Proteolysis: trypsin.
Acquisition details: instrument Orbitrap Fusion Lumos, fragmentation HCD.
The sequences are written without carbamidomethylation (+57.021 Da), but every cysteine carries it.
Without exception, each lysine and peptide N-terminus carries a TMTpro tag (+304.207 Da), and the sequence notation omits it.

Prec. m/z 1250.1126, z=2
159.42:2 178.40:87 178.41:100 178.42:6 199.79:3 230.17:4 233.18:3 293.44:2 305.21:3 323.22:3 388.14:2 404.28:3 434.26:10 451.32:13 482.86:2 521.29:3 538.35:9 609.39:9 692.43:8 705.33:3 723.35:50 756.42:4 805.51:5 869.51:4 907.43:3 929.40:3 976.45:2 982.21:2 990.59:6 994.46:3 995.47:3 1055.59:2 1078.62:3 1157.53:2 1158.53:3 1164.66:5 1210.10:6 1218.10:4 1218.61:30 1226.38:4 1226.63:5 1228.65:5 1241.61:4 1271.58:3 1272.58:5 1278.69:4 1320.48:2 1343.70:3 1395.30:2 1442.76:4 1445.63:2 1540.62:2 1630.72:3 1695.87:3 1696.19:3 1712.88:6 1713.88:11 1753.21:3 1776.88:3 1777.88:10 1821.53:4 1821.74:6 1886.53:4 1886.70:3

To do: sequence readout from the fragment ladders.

The precursor at m/z 1250.1126 with charge 2+ has a neutral mass of 2498.211 Da.

y series, reading in from the C-terminus, initial value water plus a proton (19.018):
y1 451.32: +432.30 = K(+304.21)
y2 538.35: +87.03 = S
y3 609.39: +71.04 = A
y4 756.42: +147.03 = M(+15.99)
y5 869.51: +113.09 = L/I
y(n) 1228.65: +359.14 = a gap, left open
y(n) 1776.88: +548.23 = a gap, left open
The last y ion falls 722.34 short of MH+, which corresponds to a gap, left open

Take a proton (1.007) as the start and read the b series from the N-terminus:
b1 434.26: +433.25 = E with the terminal +304.21
b2 521.29: +87.03 = S
b4 723.35: +202.06 = maybe A + M, or D + S; order not shown
b6 907.43: +184.08 = maybe P + S; order not shown
b7 994.46: +87.03 = S
b8 1157.53: +163.07 = Y
b9 1271.58: +114.05 = N
b11 1445.63: +174.05 = maybe S + S
b13 1630.72: +185.09 = maybe A + N, or G + Q; order not shown

Partial sequence: ES[202.06 Da][184.08 Da]SYN[174.05 Da][185.09 Da]LM(+15.99)ASK. L stands for leucine or isoleucine, which have the same mass.

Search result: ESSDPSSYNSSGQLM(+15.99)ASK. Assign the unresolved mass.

Gap 202.06 -> SD (202.059)
Gap 184.08 -> PS (184.085)
Gap 174.05 -> SS (174.064)
Gap 185.09 -> GQ (185.080)
Total: 2498.209 Da calculated, 2498.211 Da from the precursor.

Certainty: 0.99
What each peak is: 451.32 y1+, 538.35 y2+, 609.39 y3+, 756.42 y4+, 869.51 y5+, 1228.65 y9+, 1776.88 y14+, 434.26 b1+, 521.29 b2+, 723.35 b4+, 907.43 b6+, 994.46 b7+, 1157.53 b8+, 1271.58 b9+, 1445.63 b11+, 1630.72 b13+, 692.43 y4-CH4SO+, 805.51 y5-CH4SO+, 990.59 y7-CH4SO+, 1164.66 y9-CH4SO+, 1712.88 y14-CH4SO+, 705.33 b4-H2O+, 976.45 b7-H2O+, 305.21 whole tag, 995.47 b7+ isotope, 1158.53 b8+ isotope, 1272.58 b9+ isotope, 1713.88 y14-CH4SO+ isotope